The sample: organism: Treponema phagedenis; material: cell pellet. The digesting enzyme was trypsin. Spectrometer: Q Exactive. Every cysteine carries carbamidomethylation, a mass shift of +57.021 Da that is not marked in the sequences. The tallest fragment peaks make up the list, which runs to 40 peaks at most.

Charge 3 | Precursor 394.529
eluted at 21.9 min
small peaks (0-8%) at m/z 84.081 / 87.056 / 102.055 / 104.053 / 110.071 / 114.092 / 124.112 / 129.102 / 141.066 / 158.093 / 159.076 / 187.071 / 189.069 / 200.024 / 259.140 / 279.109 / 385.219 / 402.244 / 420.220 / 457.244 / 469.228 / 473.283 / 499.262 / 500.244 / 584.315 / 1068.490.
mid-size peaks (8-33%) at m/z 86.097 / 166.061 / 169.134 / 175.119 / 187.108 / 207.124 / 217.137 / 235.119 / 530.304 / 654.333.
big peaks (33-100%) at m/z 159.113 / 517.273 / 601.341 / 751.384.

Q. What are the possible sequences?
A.
  LMGEPHPSGTR: 0.99

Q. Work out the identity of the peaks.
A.
| m/z | ion |
|---|---|
| 86.097 | imm. L/I |
| 102.055 | imm. E |
| 104.053 | imm. M |
| 110.071 | imm. H |
| 141.066 | internal GT-H2O |
| 158.093 | y_1-NH3 |
| 159.076 | internal GT |
| 175.119 | y_1 |
| 187.071 | internal GE |
| 189.069 | internal MG |
| 207.124 | internal PH-CO |
| 217.137 | a_2 |
| 235.119 | internal PH |
| 259.140 | y_5++ |
| 420.220 | y_4 |
| 469.228 | y_9++ |
| 499.262 | y_5-H2O |
| 500.244 | y_5-NH3 |
| 517.273 | y_5 |
| 654.333 | y_6 |
| 751.384 | y_7 |
| 1068.490 | y_10 |

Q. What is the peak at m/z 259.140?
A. The identity of the m/z 259.140 peak is y_5++: the last 5 residues (PSGTR), charge 2+.